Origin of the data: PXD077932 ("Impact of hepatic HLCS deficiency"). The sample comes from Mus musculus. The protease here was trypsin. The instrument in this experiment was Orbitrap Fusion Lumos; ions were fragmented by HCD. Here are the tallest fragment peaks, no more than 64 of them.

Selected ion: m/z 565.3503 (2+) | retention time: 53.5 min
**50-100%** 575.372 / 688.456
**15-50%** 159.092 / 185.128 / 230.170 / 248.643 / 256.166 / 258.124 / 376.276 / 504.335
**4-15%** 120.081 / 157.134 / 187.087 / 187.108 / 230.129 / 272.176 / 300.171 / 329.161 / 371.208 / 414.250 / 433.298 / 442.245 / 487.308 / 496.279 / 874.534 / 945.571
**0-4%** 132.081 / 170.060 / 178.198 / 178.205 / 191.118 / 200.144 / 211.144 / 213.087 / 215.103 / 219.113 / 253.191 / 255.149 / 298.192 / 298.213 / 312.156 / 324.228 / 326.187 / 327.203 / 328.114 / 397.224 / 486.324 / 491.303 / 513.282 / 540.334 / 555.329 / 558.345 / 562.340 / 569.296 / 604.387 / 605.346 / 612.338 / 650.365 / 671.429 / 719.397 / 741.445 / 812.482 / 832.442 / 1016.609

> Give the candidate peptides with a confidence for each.
IAAWLAQK[TMT6plex] (99%)

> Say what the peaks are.
376.276 y1
504.335 y2
575.372 y3
688.456 y4
874.534 y5
945.571 y6
1016.609 y7
185.128 b2
256.166 b3
442.245 b4
555.329 b5
486.324 y2-H2O
487.308 y2-NH3
558.345 y3-NH3
671.429 y4-NH3
157.134 a2
414.250 a4
230.129 int AW-CO
258.124 int AW
272.176 int WL-CO
300.171 int WL
329.161 int AAW
371.208 int AWL
159.092 immonium W
230.170 cleaved tag

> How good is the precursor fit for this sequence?
The error is +0.2 ppm relative to the theoretical m/z of 565.3502.

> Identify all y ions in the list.
y1, y2, y3, y4, y5, y6 and y7.

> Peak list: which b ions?
b2, b3, b4 and b5.